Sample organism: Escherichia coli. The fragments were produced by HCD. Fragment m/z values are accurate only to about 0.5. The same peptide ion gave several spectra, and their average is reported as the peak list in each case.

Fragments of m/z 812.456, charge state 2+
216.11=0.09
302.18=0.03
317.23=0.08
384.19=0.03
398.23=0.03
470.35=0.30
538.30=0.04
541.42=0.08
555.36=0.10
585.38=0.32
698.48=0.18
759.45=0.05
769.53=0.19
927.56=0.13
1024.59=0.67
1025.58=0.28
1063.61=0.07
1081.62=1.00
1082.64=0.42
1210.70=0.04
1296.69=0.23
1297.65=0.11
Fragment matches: [(1081.62, "y11"), (1024.59, "y10"), (1082.64, "y11 isotope"), (585.38, "y5"), (470.35, "y4"), (1025.58, "y10 isotope"), (1296.69, "y13"), (769.53, "y7"), (698.48, "y6"), (927.56, "y9"), (1297.65, "y13 isotope"), (541.42, "y11++"), (1063.61, "y11-H2O"), (398.23, "b4-NH3")]
Leading candidate: LLTSQGPGTAIDFGL[Label:13C(6)]K, probability 99%
Mods: a heavy SILAC label on L15
Theoretical neutral mass: 1622.8975 Da
Backbone bonds with an ion: 8 of 15
Source protein: Protein/nucleic acid deglycase 3 (yajL, Q46948)
Order not fixed by the main ion series: L1-T3, S4-Q5, G8-T9, F13-K16